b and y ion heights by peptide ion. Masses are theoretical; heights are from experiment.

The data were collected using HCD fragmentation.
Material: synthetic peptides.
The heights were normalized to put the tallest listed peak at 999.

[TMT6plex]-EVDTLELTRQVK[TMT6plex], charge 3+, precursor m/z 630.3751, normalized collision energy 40
359.213  569 b1+
376.276  859 y1+
380.256  60 y4++
430.779  60 y5++
458.281  230 b2+
475.344  440 y2+
487.321  450 y6++
551.843  40 y7++
573.308  999 b3+
603.403  519 y3+
608.385  170 y8++
643.861  160 b9++
658.909  759 y9++
674.356  839 b4+
707.891  140 b10++
716.422  150 y10++
757.425  70 b11++
765.956  300 y11++
787.440  549 b5+
860.552  50 y5+
916.482  909 b6+
973.636  50 y6+
1029.567  170 b7+
1102.678  110 y7+
1130.614  60 b8+
1215.762  50 y8+
1286.715  20 b9+
1316.810  40 y9+
1431.837  50 y10+
1513.842  20 b11+

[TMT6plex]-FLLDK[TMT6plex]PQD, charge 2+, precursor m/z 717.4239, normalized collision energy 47
134.045  10 y1+
262.103  70 y2+
359.156  200 y3+
377.239  999 b1+
490.323  460 b2+
538.349  20 b5++
603.407  140 b3+
716.414  130 y4+
718.434  450 b4+
831.441  10 y5+

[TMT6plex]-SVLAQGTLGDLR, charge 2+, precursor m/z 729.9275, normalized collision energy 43
175.119  300 y1+
288.203  999 y2+
317.202  270 b1+
416.271  280 b2+
460.251  10 y4+
529.355  240 b3+
573.336  20 y5+
600.392  160 b4+
728.450  70 b5+
731.405  40 y7+
785.472  60 b6+
859.463  30 y8+
886.520  50 b7+
930.500  50 y9+
1043.584  30 y10+
1142.653  20 y11+
1171.652  30 b10+

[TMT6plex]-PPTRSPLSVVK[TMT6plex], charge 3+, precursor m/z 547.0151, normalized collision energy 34
238.176  30 y2++
327.223  90 b1+
341.216  729 b4++
376.276  979 y1+
384.732  509 b5++
436.294  40 y6++
475.344  999 y2+
489.800  180 b7++
525.323  210 b3+
533.316  380 b8++
574.413  370 y3+
582.851  280 b9++
632.385  260 b10++
656.911  430 y10++
661.445  699 y4+
774.529  90 y5+
871.581  280 y6+
958.613  90 y7+
978.593  40 b7+
1164.694  40 b9+

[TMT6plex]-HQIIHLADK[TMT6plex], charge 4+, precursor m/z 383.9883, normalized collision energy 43
184.118  280 b1++
248.147  749 b2++
304.690  200 b3++
367.229  949 b1+
376.276  859 y1+
406.745  20 y5++
491.303  380 y2+
495.288  999 b2+
562.340  380 y3+
608.372  529 b3+
675.424  100 y4+
721.456  200 b4+

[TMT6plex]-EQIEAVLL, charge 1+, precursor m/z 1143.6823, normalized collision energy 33
359.213  160 b1+
487.271  480 b2+
600.355  330 b3+
729.398  699 b4+
800.435  999 b5+
899.504  819 b6+
1012.588  300 b7+

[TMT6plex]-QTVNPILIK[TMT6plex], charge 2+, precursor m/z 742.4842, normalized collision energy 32
358.229  509 b1+
376.276  709 y1+
406.794  10 y5++
459.276  470 b2+
489.360  460 y2+
558.345  480 b3+
602.444  450 y3+
672.388  999 b4+
715.528  70 y4+
769.441  100 b5+
812.581  939 y5+
882.525  320 b6+
926.624  500 y6+
995.609  390 b7+
1025.692  180 y7+
1108.693  250 b8+
1126.740  290 y8+

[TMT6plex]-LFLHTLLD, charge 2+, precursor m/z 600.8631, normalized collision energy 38
247.129  103 y2+
343.254  92 b1+
370.736  838 b4++
421.260  792 b5++
477.802  80 b6++
490.323  321 b2+
534.344  23 b7++
603.407  999 b3+
740.466  126 b4+
841.513  23 b5+

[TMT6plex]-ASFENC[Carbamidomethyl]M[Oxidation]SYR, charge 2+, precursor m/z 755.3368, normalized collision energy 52
175.119  999 y1+
301.207  759 b1+
338.182  470 y2+
388.239  959 b2+
425.214  200 y3+
535.308  490 b3+
664.350  400 b4+
778.393  170 b5+
938.424  10 b6+

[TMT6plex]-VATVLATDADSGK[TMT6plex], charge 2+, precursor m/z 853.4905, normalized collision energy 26
329.239  589 b1+
376.276  120 y1+
400.276  430 b2+
433.297  140 y2+
501.323  470 b3+
520.329  999 y3+
600.392  729 b4+
635.356  180 y4+
706.393  759 y5+
713.476  749 b5+
784.513  549 b6+
821.420  360 y6+
885.561  210 b7+
922.468  589 y7+
993.505  719 y8+
1000.588  529 b8+
1071.625  100 b9+
1106.589  719 y9+
1186.652  609 b10+
1205.657  240 y10+
1273.684  70 b11+
1306.705  280 y11+
1377.742  480 y12+

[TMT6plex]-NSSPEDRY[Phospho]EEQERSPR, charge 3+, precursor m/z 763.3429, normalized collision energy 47
175.119  609 y1+
258.156  70 y4++
272.172  789 y2+
344.213  639 b1+
359.204  549 y3+
386.707  60 y6++
431.245  559 b2+
508.254  200 b7++
515.305  120 y4+
518.277  999 b3+
694.290  90 b9++
744.373  280 b5+
758.811  80 b10++
859.399  420 b6+
887.362  70 b12++

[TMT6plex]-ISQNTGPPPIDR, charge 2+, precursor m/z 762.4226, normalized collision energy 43
175.119  999 y1+
290.146  80 y2+
343.254  470 b1+
347.698  20 y6++
403.230  20 y3+
430.286  230 b2+
500.283  110 y4+
558.345  240 b3+
597.336  110 y5+
672.388  260 b4+
694.388  220 y6+
751.410  200 y7+
773.435  120 b5+
830.457  559 b6+
852.457  110 y8+
966.500  50 y9+
1094.559  30 y10+
1181.591  170 y11+

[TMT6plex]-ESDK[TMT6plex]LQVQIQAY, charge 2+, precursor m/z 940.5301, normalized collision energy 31
182.081  30 y1+
359.213  20 b1+
381.177  20 y3+
561.272  120 b3+
580.340  240 b6++
629.874  250 b7++
693.903  999 b8++
750.445  420 b9++
814.475  549 b10++
849.993  200 b11++
918.530  30 b4+
1031.614  40 b5+
1159.672  80 b6+
1258.741  60 b7+
1319.788  30 y9+
1386.799  70 b8+
1499.883  30 b9+

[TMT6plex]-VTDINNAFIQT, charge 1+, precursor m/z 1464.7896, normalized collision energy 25
329.239  90 b1+
430.286  90 b2+
508.277  20 y4+
545.313  480 b3+
658.397  320 b4+
772.440  260 b5+
886.483  330 b6+
957.520  709 b7+
1104.589  929 b8+
1217.673  999 b9+
1345.731  739 b10+